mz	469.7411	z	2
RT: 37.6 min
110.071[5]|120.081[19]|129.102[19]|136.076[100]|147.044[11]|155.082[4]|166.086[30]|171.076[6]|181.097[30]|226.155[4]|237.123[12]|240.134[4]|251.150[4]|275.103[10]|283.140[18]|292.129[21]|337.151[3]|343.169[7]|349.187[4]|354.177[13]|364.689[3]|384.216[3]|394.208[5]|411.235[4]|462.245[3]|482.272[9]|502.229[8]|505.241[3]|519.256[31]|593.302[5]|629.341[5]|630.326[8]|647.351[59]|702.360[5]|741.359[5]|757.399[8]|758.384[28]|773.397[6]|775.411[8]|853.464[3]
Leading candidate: YQKPGQAF (confidence 99%)
Modifications: none
Molecular formula: C44H63N11O12
Theoretical neutral mass: 937.4658 Da
Matched intensity: 74%
Bonds covered: 5 of 7
Source protein: Stabilin-1 (STAB1, Q9NY15)
Position in protein: 292-299
Species: Homo sapiens
Identified fragments: 166.09 is y1 | 237.12 is y2 | 519.26 is y5 | 647.35 is y6 | 775.41 is y7 | 292.13 is b2 | 702.36 is b6 | 773.40 is b7 | 502.23 is y5-NH3 | 630.33 is y6-NH3 | 758.38 is y7-NH3 | 275.10 is b2-NH3 | 343.17 is b6-NH3 2+ | 155.08 is int PG | 226.16 is int KP | 283.14 is int PGQ | 354.18 is int PGQA | 411.24 is int QKPG | 120.08 is imm F | 136.08 is imm Y

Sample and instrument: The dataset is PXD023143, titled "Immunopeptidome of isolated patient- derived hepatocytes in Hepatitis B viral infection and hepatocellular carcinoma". Taxonomy: Homo sapiens. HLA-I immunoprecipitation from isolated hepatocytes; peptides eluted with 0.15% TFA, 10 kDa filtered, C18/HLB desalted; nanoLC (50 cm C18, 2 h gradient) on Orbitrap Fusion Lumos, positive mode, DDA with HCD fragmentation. The workflow contained no protease digestion step. The instrument was Orbitrap Fusion Lumos, and the fragmentation method was HCD.